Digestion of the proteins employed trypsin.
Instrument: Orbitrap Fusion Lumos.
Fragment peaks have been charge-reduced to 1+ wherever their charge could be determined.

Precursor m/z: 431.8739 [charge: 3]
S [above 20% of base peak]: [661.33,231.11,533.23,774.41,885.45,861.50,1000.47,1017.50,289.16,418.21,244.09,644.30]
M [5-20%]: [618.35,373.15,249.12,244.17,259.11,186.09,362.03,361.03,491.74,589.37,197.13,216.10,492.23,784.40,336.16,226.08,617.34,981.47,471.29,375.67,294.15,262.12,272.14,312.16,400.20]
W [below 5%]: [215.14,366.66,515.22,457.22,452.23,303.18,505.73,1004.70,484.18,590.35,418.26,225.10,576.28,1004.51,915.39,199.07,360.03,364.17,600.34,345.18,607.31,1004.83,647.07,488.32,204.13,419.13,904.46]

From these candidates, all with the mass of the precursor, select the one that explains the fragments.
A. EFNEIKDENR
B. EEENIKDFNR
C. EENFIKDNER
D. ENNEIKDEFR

Selected: A, EFNEIKDENR.

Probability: 99%
Matched peaks: 216.10 (int NE-CO) | 226.08 (int NE-H2O) | 244.09 (int NE) | 249.12 (a2) | 259.11 (b2-H2O) | 262.12 (int FN) | 272.14 (y2-NH3) | 289.16 (y2) | 373.15 (b3-H2O) | 400.20 (y3-H2O) | 418.21 (y3) | 452.23 (y7++) | 515.22 (y4-H2O) | 533.23 (y4) | 644.30 (y5-NH3) | 661.33 (y5) | 774.41 (y6) | 885.45 (y7-H2O) | 1000.47 (y8-NH3) | 1017.50 (y8)